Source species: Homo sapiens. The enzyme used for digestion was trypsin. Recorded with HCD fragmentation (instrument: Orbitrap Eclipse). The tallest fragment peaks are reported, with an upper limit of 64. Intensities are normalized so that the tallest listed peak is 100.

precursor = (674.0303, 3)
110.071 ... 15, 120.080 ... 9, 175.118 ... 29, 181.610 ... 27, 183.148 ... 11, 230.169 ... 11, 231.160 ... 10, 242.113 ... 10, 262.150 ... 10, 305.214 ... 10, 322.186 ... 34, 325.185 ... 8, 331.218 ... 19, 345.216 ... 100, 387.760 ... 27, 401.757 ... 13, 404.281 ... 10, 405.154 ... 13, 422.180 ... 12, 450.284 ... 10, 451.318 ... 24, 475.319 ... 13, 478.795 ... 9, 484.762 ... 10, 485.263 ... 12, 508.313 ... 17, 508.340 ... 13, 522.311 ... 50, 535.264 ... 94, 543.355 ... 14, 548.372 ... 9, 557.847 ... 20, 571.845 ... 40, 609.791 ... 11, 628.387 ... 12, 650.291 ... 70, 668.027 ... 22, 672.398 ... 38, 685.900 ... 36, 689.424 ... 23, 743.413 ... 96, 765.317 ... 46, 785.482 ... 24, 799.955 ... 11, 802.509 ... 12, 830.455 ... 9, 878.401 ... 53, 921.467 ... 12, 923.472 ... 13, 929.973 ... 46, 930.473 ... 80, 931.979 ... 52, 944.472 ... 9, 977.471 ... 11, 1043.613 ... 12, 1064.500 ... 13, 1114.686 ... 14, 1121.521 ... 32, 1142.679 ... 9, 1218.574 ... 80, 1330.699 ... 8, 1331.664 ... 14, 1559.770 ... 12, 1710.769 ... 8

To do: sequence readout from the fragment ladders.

The precursor ion at m/z 674.0303 carries charge 3+, so its neutral mass is 2019.069 Da.

Series: y; read from: C-terminus; start: water plus a proton (19.018):
y1 175.118: +156.100 = R
y2 262.150: +87.032 = S
y3 422.180: +160.030 = C(+57.02)
y4 535.264: +113.084 = L/I
y5 650.291: +115.027 = D
y6 765.317: +115.026 = D
y7 878.401: +113.084 = L/I
y8 977.471: +99.070 = V
y9 1064.500: +87.029 = S
y10 1121.521: +57.021 = G
y11 1218.574: +97.053 = P
y12 1331.664: +113.090 = L/I
y14 1559.770: +228.106 = perhaps D + L/I, or E + V, or M + P (order unknown)
What is left from the last y ion to MH+: 460.31 = R with the terminal +304.21

b series, read from the N-terminus, beginning at a proton (1.007):
b 689.424: +688.417 = a gap that this step does not resolve
b 802.509: +113.085 = L/I
b 1043.613: +241.104 = a gap that this step does not resolve
b 1142.679: +99.066 = V

Combined: (tmtpro)-R(228.106 Da)LPGSVLDDLC(cam)SR. These steps give only the mass of each gap. Any L could be I.

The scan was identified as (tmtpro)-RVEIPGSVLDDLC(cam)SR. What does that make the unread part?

- VE: calculated 228.111, observed 228.106
Whole peptide: calculated 2019.074 Da, measured 2019.069.

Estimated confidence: firm
Assigned peaks: 175.118: y1 | 262.150: y2 | 422.180: y3 | 535.264: y4 | 650.291: y5 | 765.317: y6 | 878.401: y7 | 977.471: y8 | 1064.500: y9 | 1121.521: y10 | 1218.574: y11 | 609.791: y11²⁺ | 1331.664: y12 | 1559.770: y14 | 231.160: b1²⁺ | 689.424: b3 | 345.216: b3²⁺ | 802.509: b4 | 401.757: b4²⁺ | 450.284: b5²⁺ | 478.795: b6²⁺ | 1043.613: b7 | 522.311: b7²⁺ | 1142.679: b8 | 571.845: b8²⁺ | 628.387: b9²⁺ | 685.900: b10²⁺ | 743.413: b11²⁺ | 799.955: b12²⁺ | 405.154: y3-NH3 | 543.355: b2-NH3 | 672.398: b3-NH3 | 785.482: b4-NH3 | 1114.686: a8 | 668.027: prec-H2O³⁺ | 242.113: internal PGS | 305.214: whole tag